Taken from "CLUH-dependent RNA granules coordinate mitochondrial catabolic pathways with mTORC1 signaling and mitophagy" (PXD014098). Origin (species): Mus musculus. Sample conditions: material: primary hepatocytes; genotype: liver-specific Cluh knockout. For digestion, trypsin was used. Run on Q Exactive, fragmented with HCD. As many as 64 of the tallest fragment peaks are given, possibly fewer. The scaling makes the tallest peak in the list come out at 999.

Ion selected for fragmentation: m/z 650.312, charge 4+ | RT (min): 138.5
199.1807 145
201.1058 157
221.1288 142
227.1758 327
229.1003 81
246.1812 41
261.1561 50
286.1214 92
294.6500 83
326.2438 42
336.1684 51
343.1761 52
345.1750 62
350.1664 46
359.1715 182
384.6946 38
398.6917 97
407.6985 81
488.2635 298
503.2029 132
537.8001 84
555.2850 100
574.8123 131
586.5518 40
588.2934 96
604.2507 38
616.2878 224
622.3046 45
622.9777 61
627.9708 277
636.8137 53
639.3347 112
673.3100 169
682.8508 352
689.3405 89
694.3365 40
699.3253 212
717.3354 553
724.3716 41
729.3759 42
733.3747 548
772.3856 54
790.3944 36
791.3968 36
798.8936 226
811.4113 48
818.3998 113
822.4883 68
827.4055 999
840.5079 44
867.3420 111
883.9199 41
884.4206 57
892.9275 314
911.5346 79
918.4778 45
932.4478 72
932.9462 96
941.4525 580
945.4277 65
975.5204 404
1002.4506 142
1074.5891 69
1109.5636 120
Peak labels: {"574.8123": "y10(2+)", "639.3347": "y11(2+)", "682.8508": "y12(2+)", "733.3747": "y13(2+)", "798.8936": "y14(2+)", "827.4055": "y15(2+)", "892.9275": "y16(2+)", "941.4525": "y17(2+)", "627.9708": "y17(3+)", "343.1761": "b3", "503.2029": "b4", "616.2878": "b5", "717.3354": "b6", "359.1715": "b6(2+)", "407.6985": "b7(2+)", "945.4277": "b8", "1002.4506": "b9", "918.4778": "y8-NH3", "724.3716": "y13-H2O(2+)", "818.3998": "y15-H2O(2+)", "883.9199": "y16-H2O(2+)", "884.4206": "y16-NH3(2+)", "932.4478": "y17-H2O(2+)", "932.9462": "y17-NH3(2+)", "699.3253": "b6-H2O", "350.1664": "b6-H2O(2+)", "398.6917": "b7-H2O(2+)", "588.2934": "a5", "689.3405": "a6", "201.1058": "internal PM-CO", "229.1003": "internal PM", "286.1214": "internal PMG"}
Possible sequences:
* ARDC[Carbamidomethyl]LTPMGMTSENVAERFGISR (confidence 99%)
Mods: carbamidomethylation on C4 | Molecular formula: C106H176N34O36S3 | Calculated monoisotopic mass: 2597.2149 Da | Bonds covered: 11 of 22 | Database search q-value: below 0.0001 | Residues whose order the peaks leave open: A1-D3, N14-R23